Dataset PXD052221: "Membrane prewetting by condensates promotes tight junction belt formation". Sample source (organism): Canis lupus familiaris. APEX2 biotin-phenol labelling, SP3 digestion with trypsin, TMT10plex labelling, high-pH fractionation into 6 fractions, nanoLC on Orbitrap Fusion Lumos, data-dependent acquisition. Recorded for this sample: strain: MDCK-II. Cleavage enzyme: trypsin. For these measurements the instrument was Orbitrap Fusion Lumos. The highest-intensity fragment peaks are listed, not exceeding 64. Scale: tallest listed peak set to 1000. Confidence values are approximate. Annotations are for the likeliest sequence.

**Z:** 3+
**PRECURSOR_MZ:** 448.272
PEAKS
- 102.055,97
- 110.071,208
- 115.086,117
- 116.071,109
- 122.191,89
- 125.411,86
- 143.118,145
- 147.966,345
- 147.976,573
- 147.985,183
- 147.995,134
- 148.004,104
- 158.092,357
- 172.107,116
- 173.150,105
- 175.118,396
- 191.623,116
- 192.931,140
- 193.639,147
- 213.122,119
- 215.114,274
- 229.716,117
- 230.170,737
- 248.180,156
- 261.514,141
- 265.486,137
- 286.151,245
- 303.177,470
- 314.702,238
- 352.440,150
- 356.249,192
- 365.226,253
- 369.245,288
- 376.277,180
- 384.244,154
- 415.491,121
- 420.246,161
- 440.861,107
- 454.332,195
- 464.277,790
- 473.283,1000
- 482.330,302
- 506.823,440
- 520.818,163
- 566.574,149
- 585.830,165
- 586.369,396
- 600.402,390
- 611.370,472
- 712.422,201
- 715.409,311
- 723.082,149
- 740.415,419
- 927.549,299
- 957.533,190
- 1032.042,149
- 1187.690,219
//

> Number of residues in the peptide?
10 residues long.

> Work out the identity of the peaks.
473.283 = y5 | 464.277 = b6(2+) | 230.170 = intact tag | 611.370 = b3-NH3 | 303.177 = y3 | 740.415 = b4-NH3 | 586.369 = y6 | 175.118 = y1 | 600.402 = a3 | 158.092 = y1-NH3 | 715.409 = y7 | 482.330 = b2-NH3 | 927.549 = b6 | 215.114 = y2-NH3 | 286.151 = y3-NH3 | 314.702 = b3(2+) | 957.533 = y9 | 520.818 = b7(2+) | 193.639 = b1(2+) | 102.055 = imm. E

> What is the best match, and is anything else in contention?
- (+229.16)-RLEELGLAGR, very high, 99%

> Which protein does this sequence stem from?
Histone deacetylase 6 (HDAC6, A0A8C0MR26), residues 581 to 590.

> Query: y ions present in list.
y1, y3, y5, y6, y7 and y9.